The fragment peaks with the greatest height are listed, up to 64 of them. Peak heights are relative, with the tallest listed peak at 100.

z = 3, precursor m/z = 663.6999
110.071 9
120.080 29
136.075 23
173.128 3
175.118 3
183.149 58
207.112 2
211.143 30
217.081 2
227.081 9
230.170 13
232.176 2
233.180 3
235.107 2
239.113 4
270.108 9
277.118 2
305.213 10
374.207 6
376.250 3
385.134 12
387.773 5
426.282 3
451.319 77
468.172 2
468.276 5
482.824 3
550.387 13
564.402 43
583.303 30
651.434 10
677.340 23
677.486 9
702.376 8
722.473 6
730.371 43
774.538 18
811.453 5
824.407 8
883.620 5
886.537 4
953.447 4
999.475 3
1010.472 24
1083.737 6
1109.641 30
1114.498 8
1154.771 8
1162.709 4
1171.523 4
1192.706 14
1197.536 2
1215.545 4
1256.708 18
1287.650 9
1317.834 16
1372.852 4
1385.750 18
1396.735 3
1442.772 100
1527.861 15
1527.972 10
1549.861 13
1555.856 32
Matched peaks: 451.319: y1 +K[+304.2071] | 564.402: y2 +I | 677.486: y3 +I | 774.538: y4 +P | 387.773: y4²⁺ | 468.276: b1 +[+304.2071]-Y | 583.303: b2 +D | 730.371: b3 +F | 999.475: b6 +PGD | 1114.498: b7 +D | 1215.545: b8 +T | 1197.536: b8-H2O | 702.376: a3 | 270.108: internal PGD | 385.134: internal PGDD | 120.080: Imm-F | 136.075: Imm-Y | 305.213: tag ion
Shortlist: {"[+304.2071]-YDFPGDDTPIIK[+304.2071]": 0.99}
Mods: a TMTpro tag on the N-terminus and a TMTpro tag on K12
Calculated mass: 1988.0752 Da
Intensity explained: 38%
Cleavages seen: 9 of 11
Precursor neutral mass: 1988.078 Da
Order taken from the database: P4-D6

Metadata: Peptides were produced with trypsin as the protease. Instrument for these spectra: Orbitrap Exploris 480. The software merged each recognised isotope cluster into one peak at charge 1.